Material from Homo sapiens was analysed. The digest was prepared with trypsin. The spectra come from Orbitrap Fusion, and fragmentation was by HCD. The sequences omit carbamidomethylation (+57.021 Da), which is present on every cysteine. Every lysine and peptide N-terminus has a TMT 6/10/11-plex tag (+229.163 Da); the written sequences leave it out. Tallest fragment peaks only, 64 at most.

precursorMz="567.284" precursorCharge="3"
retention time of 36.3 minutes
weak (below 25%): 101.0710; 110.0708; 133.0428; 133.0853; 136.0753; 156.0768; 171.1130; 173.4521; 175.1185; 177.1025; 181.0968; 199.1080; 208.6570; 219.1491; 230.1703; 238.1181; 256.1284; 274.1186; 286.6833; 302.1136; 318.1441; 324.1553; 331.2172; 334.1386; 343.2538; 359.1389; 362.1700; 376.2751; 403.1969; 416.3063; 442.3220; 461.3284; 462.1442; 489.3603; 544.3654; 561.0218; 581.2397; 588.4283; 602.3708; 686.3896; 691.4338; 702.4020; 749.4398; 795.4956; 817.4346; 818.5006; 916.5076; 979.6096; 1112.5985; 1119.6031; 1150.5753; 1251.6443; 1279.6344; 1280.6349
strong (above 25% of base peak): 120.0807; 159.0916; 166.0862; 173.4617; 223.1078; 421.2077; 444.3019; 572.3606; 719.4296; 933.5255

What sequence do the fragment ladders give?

The precursor sits at m/z 567.284 with charge 3+, so the neutral mass is 1698.830 Da.

y series, read from the C-terminus, beginning at water plus a proton (19.018):
y1 166.0862: +147.0684 = F
y2 223.1078: +57.0216 = G
y3 324.1553: +101.0475 = T
y4 421.2077: +97.0524 = P
y5 581.2397: +160.0320 = C(+57.02)
What remains between the final y ion and the whole peptide (MH+)? 1118.60 = a stretch of undetermined residues

b-ion ladder, read starting at the N-terminus, from a single proton (1.007):
b1 331.2172: +330.2099 = T with the terminal +229.16
b2 444.3019: +113.0847 = L/I
b3 572.3606: +128.0587 = Q
b4 719.4296: +147.0690 = F
b5 818.5006: +99.0710 = V
b6 933.5255: +115.0249 = D
b7 1119.6031: +186.0776 = W
b8 1279.6344: +160.0313 = C(+57.02)

The spectrum matches TIQFVDWCPTGF, whose calculated mass is 1698.828 Da. The mass differences alone cannot distinguish L from I.

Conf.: 0.99
Assignments: 101.07 (Q immonium), 120.08 (F immonium), 133.04 (C(cam) immonium), 159.09 (W immonium), 166.09 (y1), 171.11 (PT-CO internal), 181.10 (PT-H2O internal), 199.11 (PT internal), 223.11 (y2), 230.17 (cleaved tag), 238.12 (PTG-H2O internal), 256.13 (PTG internal), 274.12 (DW-CO internal), 302.11 (DW internal), 324.16 (y3), 331.22 (b1), 359.14 (CPT internal), 362.17 (FVD internal), 403.20 (y4-H2O), 416.31 (a2), 421.21 (y4), 444.30 (b2), 462.14 (DWC internal), 544.37 (a3), 572.36 (b3), 581.24 (y5), 691.43 (a4), 702.40 (b4-NH3), 719.43 (b4), 818.50 (b5), 933.53 (b6), 1119.60 (b7), 1251.64 (a8), 1279.63 (b8), 1280.63 (b8 iso1)